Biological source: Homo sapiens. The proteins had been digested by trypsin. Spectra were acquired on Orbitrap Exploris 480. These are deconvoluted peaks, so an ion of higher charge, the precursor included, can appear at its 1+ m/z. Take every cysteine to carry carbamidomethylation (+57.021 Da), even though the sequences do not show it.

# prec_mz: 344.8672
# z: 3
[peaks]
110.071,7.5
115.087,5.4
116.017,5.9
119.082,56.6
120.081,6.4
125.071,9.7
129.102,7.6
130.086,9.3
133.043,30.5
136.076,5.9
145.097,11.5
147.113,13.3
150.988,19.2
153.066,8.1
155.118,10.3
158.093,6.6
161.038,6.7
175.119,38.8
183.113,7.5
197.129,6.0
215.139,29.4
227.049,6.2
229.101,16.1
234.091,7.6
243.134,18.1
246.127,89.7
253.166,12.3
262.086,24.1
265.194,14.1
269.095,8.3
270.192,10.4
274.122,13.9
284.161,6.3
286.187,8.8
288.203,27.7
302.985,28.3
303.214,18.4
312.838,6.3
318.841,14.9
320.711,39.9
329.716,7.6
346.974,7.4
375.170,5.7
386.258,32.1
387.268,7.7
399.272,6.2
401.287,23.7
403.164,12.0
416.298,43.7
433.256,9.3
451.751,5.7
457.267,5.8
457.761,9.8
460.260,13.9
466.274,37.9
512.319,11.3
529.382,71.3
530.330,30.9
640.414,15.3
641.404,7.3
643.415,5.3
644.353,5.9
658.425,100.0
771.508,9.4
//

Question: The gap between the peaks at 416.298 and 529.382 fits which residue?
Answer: Peak-to-peak difference 113.084; matches leucine or isoleucine (L/I), residue mass 113.084.

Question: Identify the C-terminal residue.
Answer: It is lysine (K).

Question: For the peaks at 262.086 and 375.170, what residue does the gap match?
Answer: Gap: 113.084 | Match: leucine or isoleucine (L/I) | Residue mass: 113.084

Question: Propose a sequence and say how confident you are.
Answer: TCLELLRK (99%)

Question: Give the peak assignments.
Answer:
m/z 129.102: y1-H2O
m/z 130.086: y1-NH3
m/z 133.043: imm. C(cam)
m/z 147.113: y1
m/z 215.139: LE-CO internal
m/z 234.091: a2
m/z 243.134: LE internal
m/z 246.127: CL-CO internal
m/z 262.086: b2
m/z 265.194: y4++
m/z 270.192: LR internal
m/z 274.122: CL internal
m/z 286.187: y2-NH3
m/z 303.214: y2
m/z 320.711: y5-H2O++
m/z 329.716: y5++
m/z 375.170: b3
m/z 386.258: y6++
m/z 399.272: y3-NH3
m/z 403.164: CLE internal
m/z 416.298: y3
m/z 457.267: y7-H2O++
m/z 457.761: y7-NH3++
m/z 466.274: y7++
m/z 512.319: ELLR internal
m/z 529.382: y4
m/z 640.414: y5-H2O
m/z 641.404: y5-NH3
m/z 658.425: y5
m/z 771.508: y6

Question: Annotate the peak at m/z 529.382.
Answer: m/z 529.382 corresponds to y4, i.e. the last 4 residues (LLRK), charge 1+.

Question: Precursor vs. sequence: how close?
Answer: By calculation the m/z is 344.8672, which means an error of 0.0 ppm.

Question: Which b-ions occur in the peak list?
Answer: b2 and b3.